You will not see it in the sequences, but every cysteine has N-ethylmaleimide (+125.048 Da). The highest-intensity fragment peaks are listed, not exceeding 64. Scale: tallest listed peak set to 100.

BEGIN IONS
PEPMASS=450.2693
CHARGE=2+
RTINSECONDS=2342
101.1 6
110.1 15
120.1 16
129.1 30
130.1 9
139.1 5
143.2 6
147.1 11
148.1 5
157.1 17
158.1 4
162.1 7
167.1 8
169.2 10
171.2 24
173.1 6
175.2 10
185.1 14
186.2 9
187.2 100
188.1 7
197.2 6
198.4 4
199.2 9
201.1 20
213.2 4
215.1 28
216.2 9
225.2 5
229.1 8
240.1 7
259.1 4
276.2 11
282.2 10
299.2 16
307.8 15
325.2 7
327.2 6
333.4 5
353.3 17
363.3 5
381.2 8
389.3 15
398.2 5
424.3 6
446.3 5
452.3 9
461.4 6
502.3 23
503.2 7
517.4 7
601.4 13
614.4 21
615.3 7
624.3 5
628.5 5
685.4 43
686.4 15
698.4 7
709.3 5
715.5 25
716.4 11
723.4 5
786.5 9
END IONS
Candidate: (+42.01)-AANVLITR
Match confidence: 80%
Observed mass: 898.524 Da
Ions assigned: 715.5 = y6 | 502.3 = y4 | 157.1 = a2 | 299.2 = b3 | 389.3 = y3 | 185.1 = b2 | 601.4 = y5 | 716.4 = y6 iso1 | 276.2 = y2 | 282.2 = b3-NH3 | 175.2 = y1 | 786.5 = y7 | 381.2 = b4-NH3 | 167.1 = b2-H2O | 698.4 = y6-NH3 | 503.2 = y4 iso1 | 398.2 = b4 | 624.3 = b6 | 259.1 = y2-NH3

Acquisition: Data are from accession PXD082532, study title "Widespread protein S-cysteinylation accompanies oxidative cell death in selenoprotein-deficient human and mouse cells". The study covers Homo sapiens and Mus musculus. Proteins were proteolysed with trypsin. Setup: Orbitrap Fusion Lumos, HCD. Fragment tolerance: 0.5 m/z.